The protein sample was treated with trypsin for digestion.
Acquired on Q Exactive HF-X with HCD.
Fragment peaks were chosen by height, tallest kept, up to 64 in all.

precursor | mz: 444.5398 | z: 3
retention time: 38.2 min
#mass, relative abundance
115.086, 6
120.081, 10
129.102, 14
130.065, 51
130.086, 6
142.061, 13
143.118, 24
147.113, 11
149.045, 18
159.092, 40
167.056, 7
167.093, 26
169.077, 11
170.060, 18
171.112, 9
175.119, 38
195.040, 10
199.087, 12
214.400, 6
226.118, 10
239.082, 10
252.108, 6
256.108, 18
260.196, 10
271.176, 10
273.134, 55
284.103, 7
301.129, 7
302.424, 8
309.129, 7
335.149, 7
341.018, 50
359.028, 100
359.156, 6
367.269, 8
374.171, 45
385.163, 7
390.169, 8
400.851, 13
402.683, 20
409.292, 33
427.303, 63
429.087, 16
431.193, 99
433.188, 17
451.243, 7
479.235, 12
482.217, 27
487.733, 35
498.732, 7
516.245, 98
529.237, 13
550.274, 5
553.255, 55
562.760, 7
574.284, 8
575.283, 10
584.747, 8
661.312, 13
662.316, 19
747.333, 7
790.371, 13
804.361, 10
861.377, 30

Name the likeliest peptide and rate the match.
NWGLGGH(cam)AFC(cam)R
ID confidence: 0.90

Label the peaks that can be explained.
431.19 [y7^2], 516.25 [y9^2], 273.13 [a2], 553.26 [y4], 374.17 [y5^2], 159.09 [imm. W], 175.12 [y1], 487.73 [y8^2], 861.38 [y7], 482.22 [y3], 143.12 [internal GL-CO], 402.68 [y6^2], 804.36 [y6], 120.08 [imm. F], 171.11 [internal GL], 335.15 [y2], 747.33 [y5], 284.10 [b2-NH3], 301.13 [b2], 309.13 [internal GGH(cam)], 252.11 [internal GH(cam)]

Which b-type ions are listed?
b2.

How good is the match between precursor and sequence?
Error in ppm: -1.0 (calculated m/z 444.5403).

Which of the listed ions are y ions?
y1, y2, y3, y4, y5, y6, y7, y8 and y9.

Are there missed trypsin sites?
Missed cleavages: none.